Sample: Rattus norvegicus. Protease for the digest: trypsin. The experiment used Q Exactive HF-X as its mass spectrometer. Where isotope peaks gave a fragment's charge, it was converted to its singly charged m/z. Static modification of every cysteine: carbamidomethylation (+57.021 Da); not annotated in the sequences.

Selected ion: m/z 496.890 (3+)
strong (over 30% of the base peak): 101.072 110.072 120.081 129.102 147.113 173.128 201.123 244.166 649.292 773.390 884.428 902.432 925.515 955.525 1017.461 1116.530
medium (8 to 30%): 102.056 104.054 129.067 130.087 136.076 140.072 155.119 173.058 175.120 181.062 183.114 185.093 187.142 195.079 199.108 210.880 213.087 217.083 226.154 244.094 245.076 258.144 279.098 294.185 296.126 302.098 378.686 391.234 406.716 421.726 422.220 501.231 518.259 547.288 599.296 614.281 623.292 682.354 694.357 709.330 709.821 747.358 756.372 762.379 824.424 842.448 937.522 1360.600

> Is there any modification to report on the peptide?
No.

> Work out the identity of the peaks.
175.120 (y1+), 773.390 (y6+), 902.432 (y7+), 1017.461 (y8+), 1116.530 (y9+), 623.292 (y10++), 1360.600 (y11+), 129.067 (b2+), 244.094 (b3+), 756.372 (y6-NH3+), 378.686 (y6-NH3++), 884.428 (y7-H2O+), 614.281 (y10-H2O++), 101.072 (a2+), 302.098 (int(GDE)), 102.056 (E immonium)

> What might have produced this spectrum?
AGDEVDEPSERER
How sure: 0.99
Lower-ranked matches: n/a

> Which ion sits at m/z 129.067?
The peak at m/z 129.067 belongs to b2+, i.e. the first 2 residues (AG), charge 1+.

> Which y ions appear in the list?
y1, y6, y7, y8, y9, y10 and y11.